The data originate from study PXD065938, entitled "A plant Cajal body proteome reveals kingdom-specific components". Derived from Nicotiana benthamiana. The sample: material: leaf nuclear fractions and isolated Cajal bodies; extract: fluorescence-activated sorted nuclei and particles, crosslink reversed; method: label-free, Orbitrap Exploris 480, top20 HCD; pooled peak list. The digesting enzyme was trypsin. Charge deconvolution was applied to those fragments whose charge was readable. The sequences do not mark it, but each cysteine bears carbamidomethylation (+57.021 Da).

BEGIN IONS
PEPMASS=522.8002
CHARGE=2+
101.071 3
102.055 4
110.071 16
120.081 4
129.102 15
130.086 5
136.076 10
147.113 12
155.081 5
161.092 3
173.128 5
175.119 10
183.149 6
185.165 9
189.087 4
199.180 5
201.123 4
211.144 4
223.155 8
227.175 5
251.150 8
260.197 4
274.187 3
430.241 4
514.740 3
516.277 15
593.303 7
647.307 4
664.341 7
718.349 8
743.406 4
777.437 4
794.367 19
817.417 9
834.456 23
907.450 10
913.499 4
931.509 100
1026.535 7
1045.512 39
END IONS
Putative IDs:
* LPGDTTTVLK	confident
Elemental formula: C46H81N11O16 | Calculated monoisotopic mass: 1043.5863 Da | Mass error: -0.4 ppm | Backbone bonds with an ion: 5 of 9 | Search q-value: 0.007 | Precursor neutral mass: 1043.586 Da
Fragment assignments: 129.102 (y1-H2O), 130.086 (y1-NH3), 147.113 (y1), 155.081 (PG internal), 173.128 (TV-CO internal), 183.149 (a2), 201.123 (TV internal), 211.144 (b2), 260.197 (y2), 777.437 (y7), 834.456 (y8), 913.499 (y9-H2O), 931.509 (y9)